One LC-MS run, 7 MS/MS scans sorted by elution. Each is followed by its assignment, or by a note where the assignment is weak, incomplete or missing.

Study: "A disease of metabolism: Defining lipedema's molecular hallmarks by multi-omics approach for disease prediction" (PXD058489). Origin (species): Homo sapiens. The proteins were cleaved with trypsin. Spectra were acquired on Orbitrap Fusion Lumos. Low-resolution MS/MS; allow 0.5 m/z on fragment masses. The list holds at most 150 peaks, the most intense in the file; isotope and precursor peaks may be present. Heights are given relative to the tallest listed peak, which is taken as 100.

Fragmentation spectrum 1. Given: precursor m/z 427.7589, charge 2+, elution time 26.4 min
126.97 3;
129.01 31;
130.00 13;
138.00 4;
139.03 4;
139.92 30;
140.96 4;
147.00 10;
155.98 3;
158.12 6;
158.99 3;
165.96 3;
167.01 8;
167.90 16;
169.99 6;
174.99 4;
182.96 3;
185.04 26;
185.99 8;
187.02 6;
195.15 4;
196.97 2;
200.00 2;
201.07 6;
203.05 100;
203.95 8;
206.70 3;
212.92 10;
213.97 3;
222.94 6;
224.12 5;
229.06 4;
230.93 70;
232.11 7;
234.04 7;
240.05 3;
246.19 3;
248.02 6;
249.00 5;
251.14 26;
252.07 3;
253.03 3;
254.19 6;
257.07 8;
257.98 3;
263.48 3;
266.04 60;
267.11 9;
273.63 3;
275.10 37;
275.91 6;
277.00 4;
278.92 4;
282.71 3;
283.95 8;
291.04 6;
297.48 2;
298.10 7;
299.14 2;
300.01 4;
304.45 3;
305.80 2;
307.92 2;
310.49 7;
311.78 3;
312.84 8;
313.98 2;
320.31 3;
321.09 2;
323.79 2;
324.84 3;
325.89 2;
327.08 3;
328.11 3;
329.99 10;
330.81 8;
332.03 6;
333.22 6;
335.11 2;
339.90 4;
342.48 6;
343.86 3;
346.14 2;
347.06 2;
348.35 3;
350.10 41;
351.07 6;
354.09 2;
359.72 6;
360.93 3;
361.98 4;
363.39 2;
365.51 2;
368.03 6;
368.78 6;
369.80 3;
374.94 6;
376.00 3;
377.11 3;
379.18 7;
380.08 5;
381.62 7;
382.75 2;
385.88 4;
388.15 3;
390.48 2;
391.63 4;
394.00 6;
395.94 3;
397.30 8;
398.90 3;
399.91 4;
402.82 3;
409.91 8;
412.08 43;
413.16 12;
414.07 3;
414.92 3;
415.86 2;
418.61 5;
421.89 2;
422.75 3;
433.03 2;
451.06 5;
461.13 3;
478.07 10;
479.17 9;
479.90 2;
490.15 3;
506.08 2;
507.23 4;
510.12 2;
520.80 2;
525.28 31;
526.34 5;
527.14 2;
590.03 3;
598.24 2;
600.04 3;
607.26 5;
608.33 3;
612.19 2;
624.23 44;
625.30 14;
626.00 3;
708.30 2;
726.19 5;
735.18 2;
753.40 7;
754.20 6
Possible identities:
1. TEVLHKK	confident
Matched intensity: 36%
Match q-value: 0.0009
Protein's organism: Homo sapiens
Observed mass: 853.503 Da
Residues the ladder does not order: T1-E2
Peak identities: y1 147.00; y2 275.10; y3 412.08; y4 525.28; y5 624.23; b2 230.93; b3 329.99; b6 708.30; y1-H2O 129.01; y2-H2O 257.07; b2-H2O 212.92; a2 203.05; y3 M+1 413.16; y4 M+1 526.34; y5 M+1 625.30

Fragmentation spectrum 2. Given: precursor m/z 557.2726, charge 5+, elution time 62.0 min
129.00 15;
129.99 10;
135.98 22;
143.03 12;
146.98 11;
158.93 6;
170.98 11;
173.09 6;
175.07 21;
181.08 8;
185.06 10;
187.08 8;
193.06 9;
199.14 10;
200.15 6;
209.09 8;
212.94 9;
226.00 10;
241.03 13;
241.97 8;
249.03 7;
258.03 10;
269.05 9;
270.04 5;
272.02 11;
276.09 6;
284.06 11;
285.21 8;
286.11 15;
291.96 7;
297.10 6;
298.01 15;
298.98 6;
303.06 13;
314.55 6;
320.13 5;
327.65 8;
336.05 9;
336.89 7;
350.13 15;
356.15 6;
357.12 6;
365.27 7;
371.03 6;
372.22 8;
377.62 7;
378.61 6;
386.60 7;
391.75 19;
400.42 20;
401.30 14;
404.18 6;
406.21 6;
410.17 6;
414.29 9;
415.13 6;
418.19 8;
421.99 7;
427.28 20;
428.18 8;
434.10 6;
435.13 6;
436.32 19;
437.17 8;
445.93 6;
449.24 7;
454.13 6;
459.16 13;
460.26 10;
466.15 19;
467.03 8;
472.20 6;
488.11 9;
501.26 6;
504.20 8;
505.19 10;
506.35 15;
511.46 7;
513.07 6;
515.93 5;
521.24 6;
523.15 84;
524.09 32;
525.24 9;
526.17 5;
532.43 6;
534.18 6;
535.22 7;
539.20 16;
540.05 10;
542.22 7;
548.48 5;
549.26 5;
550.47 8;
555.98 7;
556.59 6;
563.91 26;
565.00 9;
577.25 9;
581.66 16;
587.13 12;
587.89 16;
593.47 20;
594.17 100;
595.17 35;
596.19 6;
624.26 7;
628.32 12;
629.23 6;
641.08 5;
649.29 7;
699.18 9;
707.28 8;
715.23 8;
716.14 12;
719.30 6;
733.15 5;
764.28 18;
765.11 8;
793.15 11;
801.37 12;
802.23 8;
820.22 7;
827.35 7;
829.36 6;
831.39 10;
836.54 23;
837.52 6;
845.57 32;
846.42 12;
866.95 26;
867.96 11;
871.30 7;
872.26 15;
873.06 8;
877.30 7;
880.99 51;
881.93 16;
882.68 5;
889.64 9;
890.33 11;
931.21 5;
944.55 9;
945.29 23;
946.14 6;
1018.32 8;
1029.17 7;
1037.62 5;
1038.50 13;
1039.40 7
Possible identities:
1. AGPAHAGHTAPMRPSYSAQEGLAGYQR via the M+1 peak	probable
2. ALAEENKNTVDVENGASM[Oxidation]AGYADLKR	unlikely
Different peptides fit this precursor.
Matched intensity: 34%
Observed mass: 2781.327 Da (M+1 peak)
Residues the ladder does not order: A1-G2, G7-H8, T9-A10, P11-R13, S15-S17, Q19-E20
Peak identities (first sequence): y1 175.07; y2 303.06; y3 466.15; y4 523.15; y5 594.17; y6 707.28; y7 764.28; y13 2+ 715.23; b2 129.00; b3 226.00; b4 297.10; b5 434.10; b6 505.19; b8 699.18; b8 2+ 350.13; b10 871.30; b10 2+ 436.32; b13 2+ 628.32; b17 2+ 845.57; b18 2+ 880.99; a4 269.05; immonium Y 135.98; y3 M+1 467.03; y4 M+1 524.09; y5 M+1 595.17; y7 M+1 765.11

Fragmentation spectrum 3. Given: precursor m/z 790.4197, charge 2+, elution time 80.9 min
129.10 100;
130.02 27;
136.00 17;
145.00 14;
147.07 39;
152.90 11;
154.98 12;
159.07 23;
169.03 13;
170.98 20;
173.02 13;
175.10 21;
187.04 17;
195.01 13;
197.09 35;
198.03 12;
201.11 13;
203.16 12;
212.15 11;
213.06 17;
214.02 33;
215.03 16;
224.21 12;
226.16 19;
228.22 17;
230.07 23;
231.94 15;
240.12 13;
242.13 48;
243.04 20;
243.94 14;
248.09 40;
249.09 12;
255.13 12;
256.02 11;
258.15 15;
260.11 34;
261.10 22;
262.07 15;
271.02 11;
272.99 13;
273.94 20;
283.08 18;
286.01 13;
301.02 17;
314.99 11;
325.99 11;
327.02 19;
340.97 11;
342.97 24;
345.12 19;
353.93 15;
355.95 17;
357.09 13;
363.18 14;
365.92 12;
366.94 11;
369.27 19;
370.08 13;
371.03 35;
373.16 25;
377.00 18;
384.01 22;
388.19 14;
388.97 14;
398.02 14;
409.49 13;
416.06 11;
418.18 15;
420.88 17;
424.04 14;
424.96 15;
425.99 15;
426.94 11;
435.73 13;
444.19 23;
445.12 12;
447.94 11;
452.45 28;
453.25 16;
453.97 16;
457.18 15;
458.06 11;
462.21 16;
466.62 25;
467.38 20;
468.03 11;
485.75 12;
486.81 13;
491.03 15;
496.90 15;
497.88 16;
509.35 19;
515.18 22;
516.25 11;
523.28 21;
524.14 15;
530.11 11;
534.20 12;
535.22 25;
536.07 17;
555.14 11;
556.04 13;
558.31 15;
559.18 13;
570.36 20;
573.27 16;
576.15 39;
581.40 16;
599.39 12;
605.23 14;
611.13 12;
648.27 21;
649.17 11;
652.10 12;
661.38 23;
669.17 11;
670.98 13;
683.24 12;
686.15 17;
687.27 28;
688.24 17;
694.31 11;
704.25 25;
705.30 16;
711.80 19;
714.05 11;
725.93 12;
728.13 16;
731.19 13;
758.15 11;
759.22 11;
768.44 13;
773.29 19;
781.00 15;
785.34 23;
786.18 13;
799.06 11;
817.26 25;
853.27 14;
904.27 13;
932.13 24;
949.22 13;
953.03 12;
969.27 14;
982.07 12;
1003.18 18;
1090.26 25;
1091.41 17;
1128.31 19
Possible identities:
1. KLENM[Oxidation]YHLFQLK	confident
Matched intensity: 16%
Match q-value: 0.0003
Protein's organism: Homo sapiens
Observed mass: 1578.825 Da
Residues the ladder does not order: K1-L2, N4-Y6
Peak identities: y1 147.07; y2 260.11; y3 388.19; y4 535.22; y5 648.27; y6 785.34; b2 242.13; b3 371.03; y1-H2O 129.10; a2 214.02; a4 457.18; immonium Y 136.00; y5 M+1 649.17; y6 M+1 786.18

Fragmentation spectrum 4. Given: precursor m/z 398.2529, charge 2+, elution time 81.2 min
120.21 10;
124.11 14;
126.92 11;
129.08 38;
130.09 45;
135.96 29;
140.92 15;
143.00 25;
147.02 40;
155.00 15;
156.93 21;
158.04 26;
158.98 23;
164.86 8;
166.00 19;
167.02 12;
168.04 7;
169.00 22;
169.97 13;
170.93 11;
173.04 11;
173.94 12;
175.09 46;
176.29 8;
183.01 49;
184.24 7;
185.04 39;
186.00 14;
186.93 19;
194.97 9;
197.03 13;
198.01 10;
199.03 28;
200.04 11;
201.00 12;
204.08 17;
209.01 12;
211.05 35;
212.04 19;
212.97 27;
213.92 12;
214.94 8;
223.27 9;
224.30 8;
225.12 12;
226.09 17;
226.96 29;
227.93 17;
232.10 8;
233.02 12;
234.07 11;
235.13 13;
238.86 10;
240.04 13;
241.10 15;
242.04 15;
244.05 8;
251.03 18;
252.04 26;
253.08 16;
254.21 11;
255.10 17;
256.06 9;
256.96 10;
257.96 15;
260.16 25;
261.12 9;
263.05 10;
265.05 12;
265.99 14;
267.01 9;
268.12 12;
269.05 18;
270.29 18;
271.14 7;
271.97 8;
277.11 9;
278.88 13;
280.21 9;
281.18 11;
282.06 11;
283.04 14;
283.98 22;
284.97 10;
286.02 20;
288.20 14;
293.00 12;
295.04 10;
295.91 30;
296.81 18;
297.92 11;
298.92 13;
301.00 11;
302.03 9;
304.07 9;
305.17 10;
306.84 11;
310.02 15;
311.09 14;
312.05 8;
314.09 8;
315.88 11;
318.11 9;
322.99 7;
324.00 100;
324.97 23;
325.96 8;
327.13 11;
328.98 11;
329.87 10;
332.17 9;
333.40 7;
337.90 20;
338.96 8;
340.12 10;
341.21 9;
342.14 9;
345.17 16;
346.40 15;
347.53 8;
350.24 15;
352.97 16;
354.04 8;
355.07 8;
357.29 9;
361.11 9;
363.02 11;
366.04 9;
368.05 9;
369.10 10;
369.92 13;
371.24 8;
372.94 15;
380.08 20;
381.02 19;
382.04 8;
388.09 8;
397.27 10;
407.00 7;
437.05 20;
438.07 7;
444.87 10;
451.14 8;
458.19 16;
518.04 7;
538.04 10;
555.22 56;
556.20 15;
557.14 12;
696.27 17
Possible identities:
1. EPPVIIK	likely
Observed mass: 794.491 Da
Peak identities: y1 147.02; y2 260.16; b2 226.96; b3 324.00; y1-H2O 129.08; b2-H2O 209.01; b5-H2O 518.04; a2 199.03; a3 295.91

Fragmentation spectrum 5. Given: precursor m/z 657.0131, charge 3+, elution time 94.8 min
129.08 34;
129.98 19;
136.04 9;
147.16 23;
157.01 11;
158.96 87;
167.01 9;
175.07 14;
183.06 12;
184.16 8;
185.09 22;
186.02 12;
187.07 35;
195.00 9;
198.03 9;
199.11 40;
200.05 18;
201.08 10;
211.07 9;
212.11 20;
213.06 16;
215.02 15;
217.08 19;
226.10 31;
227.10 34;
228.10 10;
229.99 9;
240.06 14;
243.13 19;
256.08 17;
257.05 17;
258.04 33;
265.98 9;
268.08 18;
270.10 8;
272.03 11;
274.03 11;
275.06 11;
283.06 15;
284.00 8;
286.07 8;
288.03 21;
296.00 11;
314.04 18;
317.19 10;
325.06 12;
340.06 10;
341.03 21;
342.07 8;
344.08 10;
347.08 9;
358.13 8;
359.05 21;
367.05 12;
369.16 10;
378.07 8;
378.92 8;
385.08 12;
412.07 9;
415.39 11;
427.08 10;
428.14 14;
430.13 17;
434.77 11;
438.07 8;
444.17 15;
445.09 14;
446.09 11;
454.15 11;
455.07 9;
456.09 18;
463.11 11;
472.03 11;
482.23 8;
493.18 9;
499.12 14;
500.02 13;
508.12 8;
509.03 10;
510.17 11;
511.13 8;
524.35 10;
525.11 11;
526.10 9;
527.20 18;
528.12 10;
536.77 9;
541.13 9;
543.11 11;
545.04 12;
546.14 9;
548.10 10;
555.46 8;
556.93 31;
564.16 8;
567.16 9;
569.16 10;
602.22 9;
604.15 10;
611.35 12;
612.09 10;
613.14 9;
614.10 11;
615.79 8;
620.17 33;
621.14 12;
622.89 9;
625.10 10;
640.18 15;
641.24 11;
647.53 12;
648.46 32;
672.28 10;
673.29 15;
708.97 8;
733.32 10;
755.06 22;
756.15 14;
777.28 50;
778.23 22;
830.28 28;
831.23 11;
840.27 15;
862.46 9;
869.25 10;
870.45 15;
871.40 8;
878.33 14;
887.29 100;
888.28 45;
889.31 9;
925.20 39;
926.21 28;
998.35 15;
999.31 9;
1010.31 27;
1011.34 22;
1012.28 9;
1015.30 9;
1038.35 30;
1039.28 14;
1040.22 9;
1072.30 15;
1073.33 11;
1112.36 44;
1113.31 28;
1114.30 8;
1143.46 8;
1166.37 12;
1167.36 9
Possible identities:
1. SVSEAALAQPQGPLGTDSLK	confident
Matched intensity: 23%
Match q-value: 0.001
Protein's organism: Homo sapiens
Observed mass: 1968.017 Da
Residues the ladder does not order: S1-V2, E4-A6, L7-Q9, G15-D17, S18-K20
Peak identities: y3 347.08; y6 620.17; y7 733.32; y8 830.28; y9 887.29; y10 1015.30; y10 2+ 508.12; y11 1112.36; y11 2+ 556.93; b2 187.07; b3 274.03; b6 545.04; y1-H2O 129.08; a2 158.96; y6 M+1 621.14; y8 M+1 831.23; y9 M+1 888.28; y11 M+1 1113.31

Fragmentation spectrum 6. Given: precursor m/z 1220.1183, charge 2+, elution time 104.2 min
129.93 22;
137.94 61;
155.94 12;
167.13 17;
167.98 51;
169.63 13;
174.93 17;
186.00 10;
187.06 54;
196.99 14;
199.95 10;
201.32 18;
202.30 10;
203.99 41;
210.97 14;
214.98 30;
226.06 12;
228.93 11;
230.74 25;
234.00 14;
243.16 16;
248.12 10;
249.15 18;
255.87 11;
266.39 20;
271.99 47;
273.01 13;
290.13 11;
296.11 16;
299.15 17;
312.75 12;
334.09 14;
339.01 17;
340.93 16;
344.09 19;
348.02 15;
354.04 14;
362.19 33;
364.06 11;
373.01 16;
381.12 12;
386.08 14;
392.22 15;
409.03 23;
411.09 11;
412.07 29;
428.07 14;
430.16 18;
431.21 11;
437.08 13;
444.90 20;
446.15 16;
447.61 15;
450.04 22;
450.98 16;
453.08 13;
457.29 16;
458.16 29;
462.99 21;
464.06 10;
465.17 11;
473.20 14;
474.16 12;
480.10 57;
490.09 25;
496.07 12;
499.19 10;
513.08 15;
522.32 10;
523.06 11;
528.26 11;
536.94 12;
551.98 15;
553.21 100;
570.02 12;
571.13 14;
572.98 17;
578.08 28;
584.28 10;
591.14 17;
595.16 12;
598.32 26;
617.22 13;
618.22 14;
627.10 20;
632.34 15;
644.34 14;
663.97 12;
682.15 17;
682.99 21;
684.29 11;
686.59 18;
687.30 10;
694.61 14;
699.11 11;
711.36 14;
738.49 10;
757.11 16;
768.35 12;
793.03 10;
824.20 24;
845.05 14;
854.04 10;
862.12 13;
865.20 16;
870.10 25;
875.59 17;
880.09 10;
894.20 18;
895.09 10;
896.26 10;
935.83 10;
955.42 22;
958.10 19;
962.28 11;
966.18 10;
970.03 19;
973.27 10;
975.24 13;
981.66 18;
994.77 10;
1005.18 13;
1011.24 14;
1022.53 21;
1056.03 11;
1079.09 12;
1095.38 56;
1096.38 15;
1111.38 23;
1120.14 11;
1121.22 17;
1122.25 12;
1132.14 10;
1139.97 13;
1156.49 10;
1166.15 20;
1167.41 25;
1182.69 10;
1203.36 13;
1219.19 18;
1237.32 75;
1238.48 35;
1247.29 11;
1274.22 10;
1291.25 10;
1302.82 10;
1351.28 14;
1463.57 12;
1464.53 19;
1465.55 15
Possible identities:
1. TLM[Oxidation]TQIDGVNLAANSLVESGHPR	confident
Matched intensity: 24%
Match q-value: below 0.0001
Protein's organism: Homo sapiens
Observed mass: 2438.222 Da
Residues the ladder does not order: T1-L2, I6-V9, N10-L11, N14-V17, S19-G20
Peak identities: y1 174.93; y2 271.99; y3 409.03; y5 553.21; y6 682.15; y10 1095.38; y12 1237.32; y14 1464.53; b2 214.98; b3 362.19; b4 462.99; b5 591.14; b9 975.24; b2-H2O 196.99; b3-H2O 344.09; a2 187.06; a3 334.09; y10 M+1 1096.38; y12 M+1 1238.48; y14 M+1 1465.55

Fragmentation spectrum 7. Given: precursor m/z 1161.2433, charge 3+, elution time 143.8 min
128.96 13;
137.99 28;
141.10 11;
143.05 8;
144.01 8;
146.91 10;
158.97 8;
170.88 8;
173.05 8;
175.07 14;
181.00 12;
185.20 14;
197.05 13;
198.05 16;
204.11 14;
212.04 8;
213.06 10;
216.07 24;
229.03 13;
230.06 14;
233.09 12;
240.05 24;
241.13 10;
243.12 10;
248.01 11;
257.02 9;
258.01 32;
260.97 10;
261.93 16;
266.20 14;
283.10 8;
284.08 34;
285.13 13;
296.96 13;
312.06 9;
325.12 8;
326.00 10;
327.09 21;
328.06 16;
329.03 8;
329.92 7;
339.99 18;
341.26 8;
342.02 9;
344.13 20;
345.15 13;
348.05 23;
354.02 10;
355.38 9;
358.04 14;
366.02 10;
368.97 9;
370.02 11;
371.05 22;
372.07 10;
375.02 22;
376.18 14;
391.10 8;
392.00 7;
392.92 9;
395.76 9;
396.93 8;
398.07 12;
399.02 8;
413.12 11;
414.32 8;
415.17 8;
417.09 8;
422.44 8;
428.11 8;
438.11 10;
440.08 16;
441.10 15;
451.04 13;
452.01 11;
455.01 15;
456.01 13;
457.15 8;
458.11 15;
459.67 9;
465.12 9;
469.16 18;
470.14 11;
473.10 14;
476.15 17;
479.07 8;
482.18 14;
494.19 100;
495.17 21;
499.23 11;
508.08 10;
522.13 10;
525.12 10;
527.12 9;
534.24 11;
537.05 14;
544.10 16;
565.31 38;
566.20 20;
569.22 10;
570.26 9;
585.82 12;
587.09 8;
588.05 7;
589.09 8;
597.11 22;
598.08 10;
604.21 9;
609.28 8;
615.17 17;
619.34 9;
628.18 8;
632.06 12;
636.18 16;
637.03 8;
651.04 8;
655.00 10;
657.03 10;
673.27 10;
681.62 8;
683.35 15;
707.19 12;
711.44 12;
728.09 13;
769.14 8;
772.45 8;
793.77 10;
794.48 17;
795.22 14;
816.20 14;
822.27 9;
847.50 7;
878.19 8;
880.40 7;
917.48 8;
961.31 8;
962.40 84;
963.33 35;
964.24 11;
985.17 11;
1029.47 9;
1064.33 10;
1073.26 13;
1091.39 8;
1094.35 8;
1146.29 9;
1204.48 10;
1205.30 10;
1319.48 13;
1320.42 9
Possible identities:
1. AASQQEIEQSIETLNM[Oxidation]LM[Oxidation]LDLEPASAAAPLHK	confident
Matched intensity: 21%
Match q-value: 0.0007
Protein's organism: Homo sapiens
Observed mass: 3480.708 Da
Residues the ladder does not order: A1-S3, Q5-E6, I7-D20, L21-E22, P23-A27, P29-L30, H31-K32
Peak identities: y2 284.08; y4 494.19; y5 565.31; y5 2+ 283.10; y10 962.40; y12 1204.48; b3 230.06; b4 358.04; b6 615.17; b3-H2O 212.04; b5-NH3 469.16; a6 587.09; y4 M+1 495.17; y10 M+1 963.33; y12 M+1 1205.30